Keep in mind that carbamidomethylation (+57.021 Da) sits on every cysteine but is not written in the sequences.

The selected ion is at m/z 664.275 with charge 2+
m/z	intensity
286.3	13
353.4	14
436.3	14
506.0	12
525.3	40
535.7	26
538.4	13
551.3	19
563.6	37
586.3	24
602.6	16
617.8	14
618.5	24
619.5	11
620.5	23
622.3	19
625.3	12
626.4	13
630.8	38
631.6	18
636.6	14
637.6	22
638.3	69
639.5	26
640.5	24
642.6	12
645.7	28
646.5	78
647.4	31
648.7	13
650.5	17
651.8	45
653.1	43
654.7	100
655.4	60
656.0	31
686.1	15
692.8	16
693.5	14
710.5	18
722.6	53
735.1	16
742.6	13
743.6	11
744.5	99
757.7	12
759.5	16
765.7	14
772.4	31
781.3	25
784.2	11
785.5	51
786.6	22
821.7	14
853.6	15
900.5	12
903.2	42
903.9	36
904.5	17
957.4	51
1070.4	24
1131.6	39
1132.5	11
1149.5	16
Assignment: EQLGDFSDKEC (prob. 99%)
Elemental formula: C54H82N14O23S; Calculated mass: 1326.5398 Da; Matched intensity: 27%; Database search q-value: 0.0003; Precursor neutral mass: 1326.535 Da; Stretches of unproven order: E1-Q2, K9-E10
Peak assignments:
638.3 y5
655.4 precursor-H2O++
957.4 y8
785.5 y6
525.3 b5-H2O
1131.6 b10-H2O
639.5 y5 iso1
1070.4 y9
786.6 y6 iso1
551.3 y4
1149.5 b10
759.5 b7-H2O
353.4 b3-H2O
436.3 y3
900.5 y7

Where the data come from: The sample was sourced from Magallana gigas. Sample conditions: material: gill mitochondria; extract: phosphoprotein-enriched mitochondrial proteins. Digested with trypsin. Fragment m/z values are accurate only to about 0.5.